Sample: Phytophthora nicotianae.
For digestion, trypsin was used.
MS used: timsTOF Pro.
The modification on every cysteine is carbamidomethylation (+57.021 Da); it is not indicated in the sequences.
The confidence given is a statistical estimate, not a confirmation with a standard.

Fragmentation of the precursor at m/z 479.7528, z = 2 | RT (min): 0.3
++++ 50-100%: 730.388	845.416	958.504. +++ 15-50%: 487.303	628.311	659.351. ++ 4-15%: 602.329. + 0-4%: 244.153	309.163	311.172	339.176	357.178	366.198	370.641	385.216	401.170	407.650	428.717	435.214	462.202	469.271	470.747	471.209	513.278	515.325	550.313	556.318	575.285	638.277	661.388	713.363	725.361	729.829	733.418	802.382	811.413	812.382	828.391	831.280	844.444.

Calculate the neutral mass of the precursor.
Evaluating 2 × (m/z − 1.00728) gives 957.491 Da.

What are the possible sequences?
IDAGDPSKR (prob. 99%)

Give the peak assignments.
* 958.50 = prec
* 845.42 = y8
* 730.39 = y7
* 487.30 = y4
* 659.35 = y6
* 602.33 = y5
* 470.75 = prec-H2O^2
* 713.36 = y7-NH3
* 828.39 = y8-NH3
* 244.15 = y4^2
* 357.18 = b4
* 638.28 = b7-H2O

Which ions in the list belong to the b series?
b4.

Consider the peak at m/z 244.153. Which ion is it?
The peak at m/z 244.153 is assigned to y4^2, which represents the last 4 residues (PSKR), charge 2+.

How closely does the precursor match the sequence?
We calculate m/z 479.7513, so the error is +3.2 ppm.

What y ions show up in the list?
y4, y5, y6, y7 and y8.